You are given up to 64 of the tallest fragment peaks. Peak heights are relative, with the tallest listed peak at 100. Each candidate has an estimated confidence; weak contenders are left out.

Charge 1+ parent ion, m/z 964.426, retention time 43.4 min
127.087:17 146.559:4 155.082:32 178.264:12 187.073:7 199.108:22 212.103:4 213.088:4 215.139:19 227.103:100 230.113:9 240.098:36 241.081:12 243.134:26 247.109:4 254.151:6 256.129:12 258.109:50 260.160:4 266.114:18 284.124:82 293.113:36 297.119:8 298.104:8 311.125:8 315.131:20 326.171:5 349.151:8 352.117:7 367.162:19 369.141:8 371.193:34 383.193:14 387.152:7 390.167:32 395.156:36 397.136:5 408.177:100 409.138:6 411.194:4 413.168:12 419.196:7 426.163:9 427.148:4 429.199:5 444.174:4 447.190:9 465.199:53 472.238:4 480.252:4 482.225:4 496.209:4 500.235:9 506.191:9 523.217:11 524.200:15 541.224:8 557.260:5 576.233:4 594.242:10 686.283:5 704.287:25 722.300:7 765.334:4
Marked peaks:
311.125 y_2
408.177 y_3
465.199 y_4
594.242 y_5
722.300 y_6
243.134 b_2
371.193 b_3
500.235 b_4
557.260 b_5
293.113 y_2-H2O
390.167 y_3-H2O
447.190 y_4-H2O
576.233 y_5-H2O
704.287 y_6-H2O
482.225 b_4-H2O
215.139 a_2
472.238 a_4
266.114 int(EGP-H2O)
284.124 int(EGP)
297.119 int(QEG-H2O)
315.131 int(QEG)
369.141 int(EQE-H2O)
387.152 int(EQE)
413.168 int(EGPE)
444.174 int(EQEG)
Matches:
- IEQEGPEY | very strong
Chemical formula: C42H61N9O17; Calculated monoisotopic mass: 963.4185 Da; Share of listed intensity explained: 51%; Precursor neutral mass: 963.419 Da; Residues whose order the peaks leave open: I1-E2, E7-Y8

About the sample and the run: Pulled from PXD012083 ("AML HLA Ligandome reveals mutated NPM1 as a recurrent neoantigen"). Species of origin: Homo sapiens. Conditions of this sample: clinical group: acute myeloid leukemia; extract: HLA-bound peptides (immunoprecipitation). Enzyme field: none; sample not digested. Fragmentation | HCD.